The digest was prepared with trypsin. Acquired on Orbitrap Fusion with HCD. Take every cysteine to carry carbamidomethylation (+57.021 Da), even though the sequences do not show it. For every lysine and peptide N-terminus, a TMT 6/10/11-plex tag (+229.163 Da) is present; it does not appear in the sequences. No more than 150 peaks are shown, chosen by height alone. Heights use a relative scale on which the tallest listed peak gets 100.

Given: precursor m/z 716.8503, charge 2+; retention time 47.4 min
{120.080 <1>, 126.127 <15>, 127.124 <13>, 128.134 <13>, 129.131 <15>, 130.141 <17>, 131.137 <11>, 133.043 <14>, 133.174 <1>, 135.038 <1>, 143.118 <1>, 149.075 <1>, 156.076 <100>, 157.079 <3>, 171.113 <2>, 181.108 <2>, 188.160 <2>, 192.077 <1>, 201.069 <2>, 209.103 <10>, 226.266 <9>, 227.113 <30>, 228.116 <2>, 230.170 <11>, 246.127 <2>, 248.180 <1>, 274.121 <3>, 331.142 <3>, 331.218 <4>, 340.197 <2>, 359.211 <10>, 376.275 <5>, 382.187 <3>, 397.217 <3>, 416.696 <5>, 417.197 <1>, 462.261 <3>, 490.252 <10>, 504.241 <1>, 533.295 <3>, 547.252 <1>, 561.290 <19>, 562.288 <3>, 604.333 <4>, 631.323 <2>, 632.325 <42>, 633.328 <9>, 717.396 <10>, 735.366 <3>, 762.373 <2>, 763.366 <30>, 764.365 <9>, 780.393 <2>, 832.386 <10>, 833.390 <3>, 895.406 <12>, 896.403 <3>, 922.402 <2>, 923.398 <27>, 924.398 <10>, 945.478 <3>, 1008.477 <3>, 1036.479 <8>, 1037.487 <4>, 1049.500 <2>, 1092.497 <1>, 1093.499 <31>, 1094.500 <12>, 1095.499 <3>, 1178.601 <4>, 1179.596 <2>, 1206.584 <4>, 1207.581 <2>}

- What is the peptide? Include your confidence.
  {"EMAAMCLGLAH": "99%"}

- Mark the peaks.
  y1	156.08
y2	227.11
y3	340.20
y4	397.22
b1	359.21
b2	490.25
b3	561.29
b4	632.33
b5	763.37
b6	923.40
b7	1036.48
b8	1093.50
b9	1206.58
y2-H2O	209.10
a1	331.22
a2	462.26
a3	533.30
a4	604.33
a5	735.37
a6	895.41
a7	1008.48
LG-CO internal	143.12
LG internal	171.11
CL-CO internal	246.13
CL internal	274.12
CLG internal	331.14
immonium C(cam)	133.04
intact tag	230.17
reporter	126.13
reporter	127.12
reporter	128.13
reporter	129.13
reporter	130.14
reporter	131.14
y1 13C	157.08
y2 13C	228.12
b3 13C	562.29
b4 13C	633.33
b5 13C	764.37
a6 13C	896.40
b6 13C	924.40
b7 13C	1037.49
b8 13C	1094.50
b8 13C2	1095.50
b9 13C	1207.58

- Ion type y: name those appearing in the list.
  y1, y2, y3 and y4.

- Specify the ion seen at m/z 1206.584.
  The annotation at m/z 1206.584 is b9, which stands for the first 9 residues (EMAAMCLGL), charge 1+.

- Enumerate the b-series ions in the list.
  b1, b2, b3, b4, b5, b6, b7, b8 and b9.

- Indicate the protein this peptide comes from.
  Nucleolar protein 58 (NOP58, Q9Y2X3), residues 134 to 144.